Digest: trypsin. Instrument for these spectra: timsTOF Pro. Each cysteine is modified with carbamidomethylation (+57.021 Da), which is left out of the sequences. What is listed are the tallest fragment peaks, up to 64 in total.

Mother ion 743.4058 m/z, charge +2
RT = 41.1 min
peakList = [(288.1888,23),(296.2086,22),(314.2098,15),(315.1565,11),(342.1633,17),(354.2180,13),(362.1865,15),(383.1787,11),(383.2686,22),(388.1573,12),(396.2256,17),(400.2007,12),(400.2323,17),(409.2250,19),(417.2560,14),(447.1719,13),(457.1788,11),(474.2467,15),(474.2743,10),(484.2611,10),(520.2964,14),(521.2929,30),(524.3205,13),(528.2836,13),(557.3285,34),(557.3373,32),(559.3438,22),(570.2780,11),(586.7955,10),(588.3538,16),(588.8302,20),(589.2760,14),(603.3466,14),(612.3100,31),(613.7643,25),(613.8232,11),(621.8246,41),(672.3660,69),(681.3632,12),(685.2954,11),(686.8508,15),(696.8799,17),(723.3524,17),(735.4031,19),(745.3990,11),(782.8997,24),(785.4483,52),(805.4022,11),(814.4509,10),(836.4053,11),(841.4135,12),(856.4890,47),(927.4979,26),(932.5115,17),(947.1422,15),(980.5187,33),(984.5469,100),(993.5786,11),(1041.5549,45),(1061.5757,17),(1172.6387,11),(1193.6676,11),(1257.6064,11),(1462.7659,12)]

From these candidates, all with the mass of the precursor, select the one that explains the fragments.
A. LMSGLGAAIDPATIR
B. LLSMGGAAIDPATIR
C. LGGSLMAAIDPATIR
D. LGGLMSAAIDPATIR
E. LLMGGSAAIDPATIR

Answer: B, LLSMGGAAIDPATIR. b and y ions that find a matching peak: 6 for A, 9 for B, 5 for C, 5 for D and 5 for E.

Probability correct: 0.99
Fragment ions: b3 = 314.2098, b5-H2O = 484.2611, y11^2 = 521.2929, y5 = 557.3373, b7-H2O = 612.3100, y6 = 672.3660, y7 = 785.4483, b9 = 814.4509, y8 = 856.4890, y10 = 984.5469, y11 = 1041.5549